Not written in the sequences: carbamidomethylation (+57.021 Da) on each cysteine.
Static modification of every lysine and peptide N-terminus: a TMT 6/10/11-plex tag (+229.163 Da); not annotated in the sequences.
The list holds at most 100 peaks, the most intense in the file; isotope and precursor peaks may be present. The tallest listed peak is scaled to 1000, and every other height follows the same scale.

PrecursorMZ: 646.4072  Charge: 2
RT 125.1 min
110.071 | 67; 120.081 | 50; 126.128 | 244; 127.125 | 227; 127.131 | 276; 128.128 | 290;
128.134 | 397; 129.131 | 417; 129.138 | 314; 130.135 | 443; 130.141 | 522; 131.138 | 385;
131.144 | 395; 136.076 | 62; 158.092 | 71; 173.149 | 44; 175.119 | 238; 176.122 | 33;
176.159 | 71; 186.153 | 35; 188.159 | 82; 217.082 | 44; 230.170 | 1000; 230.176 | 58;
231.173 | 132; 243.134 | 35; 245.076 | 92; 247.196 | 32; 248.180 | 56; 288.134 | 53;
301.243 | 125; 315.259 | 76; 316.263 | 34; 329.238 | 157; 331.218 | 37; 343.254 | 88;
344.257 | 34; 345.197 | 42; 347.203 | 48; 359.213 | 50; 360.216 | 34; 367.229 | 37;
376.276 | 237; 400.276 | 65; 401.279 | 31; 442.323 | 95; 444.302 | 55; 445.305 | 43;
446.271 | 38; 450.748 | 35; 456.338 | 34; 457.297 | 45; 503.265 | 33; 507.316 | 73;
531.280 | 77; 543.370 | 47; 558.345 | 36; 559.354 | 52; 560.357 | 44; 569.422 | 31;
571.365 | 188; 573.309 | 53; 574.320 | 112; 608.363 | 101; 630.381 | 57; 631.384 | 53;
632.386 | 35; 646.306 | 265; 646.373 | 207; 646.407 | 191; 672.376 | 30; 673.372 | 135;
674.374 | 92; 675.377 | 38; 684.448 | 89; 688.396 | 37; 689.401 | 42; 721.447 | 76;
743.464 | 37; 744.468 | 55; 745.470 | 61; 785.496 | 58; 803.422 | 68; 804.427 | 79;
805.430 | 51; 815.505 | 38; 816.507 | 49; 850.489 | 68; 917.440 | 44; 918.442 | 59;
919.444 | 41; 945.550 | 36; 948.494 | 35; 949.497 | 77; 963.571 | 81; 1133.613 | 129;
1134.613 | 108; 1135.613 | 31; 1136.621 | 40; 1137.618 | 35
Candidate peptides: {"VLELTMK": "high, 99%"}
Formula: C53[13C]8H108N10[15N]2O15S
Theoretical neutral mass: 1290.7987 Da
Precursor error: +0.9 ppm
Explained intensity: 60%
Bond coverage: 6 of 6
Annotation:
376.276,y1
507.316,y2
608.363,y3
721.447,y4
850.489,y5
963.571,y6
329.238,b1
442.323,b2
571.365,b3
684.448,b4
785.496,b5
301.243,a1
543.370,a3
646.407,p²⁺
230.170,whole tag
126.128,tag reporter
127.125,tag reporter
127.131,tag reporter
128.128,tag reporter
128.134,tag reporter
129.131,tag reporter
129.138,tag reporter
130.135,tag reporter
130.141,tag reporter
131.138,tag reporter
131.144,tag reporter
231.173,whole tag+i

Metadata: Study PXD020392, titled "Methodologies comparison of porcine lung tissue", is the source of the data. Taxonomy: Sus scrofa domesticus. Proteins were subjected to digestion with trypsin. These are HCD spectra acquired on Orbitrap Fusion Lumos.